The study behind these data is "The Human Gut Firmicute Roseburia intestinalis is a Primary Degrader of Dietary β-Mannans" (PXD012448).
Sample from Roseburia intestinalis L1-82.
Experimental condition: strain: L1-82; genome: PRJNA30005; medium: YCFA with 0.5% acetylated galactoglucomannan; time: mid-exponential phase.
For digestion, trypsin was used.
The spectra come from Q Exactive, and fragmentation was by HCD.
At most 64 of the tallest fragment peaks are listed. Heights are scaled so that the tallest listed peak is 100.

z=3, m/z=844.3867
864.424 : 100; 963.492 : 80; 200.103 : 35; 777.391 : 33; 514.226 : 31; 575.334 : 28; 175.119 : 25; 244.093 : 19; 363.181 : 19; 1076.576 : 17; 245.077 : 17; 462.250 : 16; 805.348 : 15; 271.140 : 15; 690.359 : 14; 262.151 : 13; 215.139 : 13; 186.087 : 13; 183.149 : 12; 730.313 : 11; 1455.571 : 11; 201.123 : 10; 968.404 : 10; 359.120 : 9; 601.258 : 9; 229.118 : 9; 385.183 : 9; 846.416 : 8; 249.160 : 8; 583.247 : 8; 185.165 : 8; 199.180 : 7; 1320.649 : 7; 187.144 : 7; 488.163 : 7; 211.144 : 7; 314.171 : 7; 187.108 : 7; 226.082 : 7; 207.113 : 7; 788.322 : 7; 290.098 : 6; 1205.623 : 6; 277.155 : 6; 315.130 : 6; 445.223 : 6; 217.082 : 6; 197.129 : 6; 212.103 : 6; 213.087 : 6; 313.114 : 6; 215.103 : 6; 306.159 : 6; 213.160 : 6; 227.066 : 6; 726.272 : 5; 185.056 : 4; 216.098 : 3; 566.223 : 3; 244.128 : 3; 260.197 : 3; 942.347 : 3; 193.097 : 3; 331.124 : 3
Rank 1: (cam)-AAANESFGYNEDEIVSSDIVGMR
Reliability: 0.75
Peak assignments: 175.119 [y1] | 185.165 [IV-CO internal] | 186.087 [AN internal] | 187.108 [VS internal] | 200.103 [b2] | 201.123 [DI-CO internal] | 213.160 [IV internal] | 216.098 [NE-CO internal] | 217.082 [ES internal] | 226.082 [NE-H2O internal] | 227.066 [ED-H2O internal] | 229.118 [DI internal] | 244.093 [NE internal] | 245.077 [ED internal] | 271.140 [b3] | 290.098 [SSD internal] | 306.159 [y2] | 313.114 [NES-H2O internal] | 315.130 [ANE internal] | 331.124 [NES internal] | 359.120 [NED internal] | 363.181 [y3] | 385.183 [b4] | 445.223 [y4-NH3] | 462.250 [y4] | 488.163 [NEDE internal] | 514.226 [b5] | 575.334 [y5] | 583.247 [b6-H2O] | 601.258 [b6] | 690.359 [y6] | 730.313 [b7-H2O] | 777.391 [y7] | 788.322 [b8-NH3] | 805.348 [b8] | 846.416 [y8-H2O] | 864.424 [y8] | 963.492 [y9] | 968.404 [b9] | 1076.576 [y10] | 1205.623 [y11] | 1320.649 [y12] | 1455.571 [b13]